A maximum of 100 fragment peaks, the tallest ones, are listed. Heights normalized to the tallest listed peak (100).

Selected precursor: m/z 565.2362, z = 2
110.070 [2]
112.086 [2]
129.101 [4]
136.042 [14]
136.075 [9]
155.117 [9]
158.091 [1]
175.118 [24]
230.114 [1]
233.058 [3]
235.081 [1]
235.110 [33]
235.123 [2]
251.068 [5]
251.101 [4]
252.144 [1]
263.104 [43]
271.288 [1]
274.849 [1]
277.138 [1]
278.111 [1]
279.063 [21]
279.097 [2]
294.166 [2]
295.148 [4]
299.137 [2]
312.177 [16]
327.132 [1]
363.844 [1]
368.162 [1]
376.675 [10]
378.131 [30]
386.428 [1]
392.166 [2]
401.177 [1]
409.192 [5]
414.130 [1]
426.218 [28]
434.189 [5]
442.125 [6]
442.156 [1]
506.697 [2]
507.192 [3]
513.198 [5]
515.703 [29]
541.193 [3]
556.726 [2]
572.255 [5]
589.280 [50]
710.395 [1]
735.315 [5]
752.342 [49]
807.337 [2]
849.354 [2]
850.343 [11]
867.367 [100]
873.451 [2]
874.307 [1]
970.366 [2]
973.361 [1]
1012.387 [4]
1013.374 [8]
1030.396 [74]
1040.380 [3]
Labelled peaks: 867.367 y6, 1030.396 y7, 589.280 y4, 752.342 y5, 263.104 b2, 235.110 a2, 378.131 b3, 515.703 y7²⁺, 426.218 y3, 175.118 y1, 279.063 int(M(diox)D), 312.177 y2, 850.343 y6-NH3, 376.675 y5²⁺, 136.075 Y immonium, 1013.374 y7-NH3, 442.125 int(M(diox)DY), 513.198 a4, 409.192 y3-NH3, 572.255 y4-NH3, 434.189 y6²⁺, 251.068 int(M(diox)D-CO), 735.315 y5-NH3, 251.101 int(DY-CO), 1012.387 y7-H2O, 541.193 b4, 507.192 y7-NH3²⁺, 506.697 y7-H2O²⁺, 849.354 y6-H2O, 110.070 H immonium, 299.137 int(YY-CO), 556.726 p-NH3²⁺, 279.097 int(DY), 112.086 R-NH3 immonium, 294.166 y2-H2O, 368.162 y5-NH3²⁺, 158.091 y1-NH3, 327.132 int(YY), 442.156 int(DYY), 278.111 int(YN)
Assignment: VM(diox)DYYNHR - 0.90
Mods: dioxidation on M2
Mass error: -7.1 ppm
Cleavages seen: 7 of 7
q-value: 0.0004
Protein's organism: Flavobacterium johnsoniae
Stretches of unproven order: none

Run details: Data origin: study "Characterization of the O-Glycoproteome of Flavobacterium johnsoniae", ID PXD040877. Sample origin: Flavobacterium johnsoniae UW101. Sample details: strain: UW101; material: soluble fraction; extract: SDS-PAGE gel bands, trypsin digest. The digestion used trypsin. Tandem mass spectra were obtained on Orbitrap Fusion Lumos.